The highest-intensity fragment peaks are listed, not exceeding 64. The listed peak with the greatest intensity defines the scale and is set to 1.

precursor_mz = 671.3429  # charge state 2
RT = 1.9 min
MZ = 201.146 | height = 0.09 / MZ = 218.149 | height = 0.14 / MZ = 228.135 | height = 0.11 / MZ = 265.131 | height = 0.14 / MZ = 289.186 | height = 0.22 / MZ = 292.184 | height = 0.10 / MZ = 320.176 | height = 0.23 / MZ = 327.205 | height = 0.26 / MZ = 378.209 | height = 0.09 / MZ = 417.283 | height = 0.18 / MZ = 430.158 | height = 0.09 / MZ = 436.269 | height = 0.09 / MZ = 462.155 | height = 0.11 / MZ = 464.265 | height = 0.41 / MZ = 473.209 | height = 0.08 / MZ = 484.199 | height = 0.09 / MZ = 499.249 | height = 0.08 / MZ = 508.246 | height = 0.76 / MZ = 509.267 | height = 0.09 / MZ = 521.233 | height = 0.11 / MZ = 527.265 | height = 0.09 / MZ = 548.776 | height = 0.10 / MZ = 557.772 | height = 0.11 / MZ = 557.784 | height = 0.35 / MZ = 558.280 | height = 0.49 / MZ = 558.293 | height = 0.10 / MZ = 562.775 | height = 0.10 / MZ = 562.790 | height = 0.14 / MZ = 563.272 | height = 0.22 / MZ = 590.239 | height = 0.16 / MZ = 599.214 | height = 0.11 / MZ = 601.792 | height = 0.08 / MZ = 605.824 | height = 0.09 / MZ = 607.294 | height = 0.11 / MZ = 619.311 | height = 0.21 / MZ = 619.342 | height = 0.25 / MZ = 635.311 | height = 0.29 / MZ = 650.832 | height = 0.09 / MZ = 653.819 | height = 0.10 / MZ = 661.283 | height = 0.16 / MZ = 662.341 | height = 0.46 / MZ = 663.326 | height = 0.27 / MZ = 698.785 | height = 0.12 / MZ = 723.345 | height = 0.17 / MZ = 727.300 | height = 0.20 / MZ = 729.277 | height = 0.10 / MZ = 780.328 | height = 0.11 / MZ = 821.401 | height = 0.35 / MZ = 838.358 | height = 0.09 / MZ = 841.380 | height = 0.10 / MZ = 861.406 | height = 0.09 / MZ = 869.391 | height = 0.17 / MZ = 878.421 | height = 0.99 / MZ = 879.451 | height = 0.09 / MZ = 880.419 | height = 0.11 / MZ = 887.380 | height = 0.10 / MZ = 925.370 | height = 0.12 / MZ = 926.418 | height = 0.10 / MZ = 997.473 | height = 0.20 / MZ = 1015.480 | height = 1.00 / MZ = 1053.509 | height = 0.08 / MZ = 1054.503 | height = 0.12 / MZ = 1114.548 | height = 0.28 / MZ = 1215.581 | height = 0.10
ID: NIVHGSDSDKAAK
ID confidence: 0.99
Other candidates: none
PTMs: none
Calculated monoisotopic mass: 1340.6684 Da
Share of listed intensity explained: 54%
Cleavages seen: 8 of 12
Residues the ladder does not order: N1-I2, S6-D7, S8-D9, A12-K13
Marked peaks: y2 = 218.149; y3 = 289.186; y4 = 417.283; y6 = 619.342; y8 = 821.401; y9 = 878.421; y10 = 1015.480; y10++ = 508.246; y11 = 1114.548; y11++ = 557.784; b2 = 228.135; b3 = 327.205; b4 = 464.265; b7 = 723.345; b10 = 1053.509; b11++ = 562.775; y9-NH3 = 861.406; y10-H2O = 997.473; y11-H2O++ = 548.776; a4 = 436.269; precursor-H2O++ = 662.341

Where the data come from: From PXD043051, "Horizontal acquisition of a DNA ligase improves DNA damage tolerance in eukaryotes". Biological source: Adineta vaga. The sample: material: whole animal soluble protein extract. Proteolysis was carried out with trypsin. Mass spectrometer: timsTOF Pro.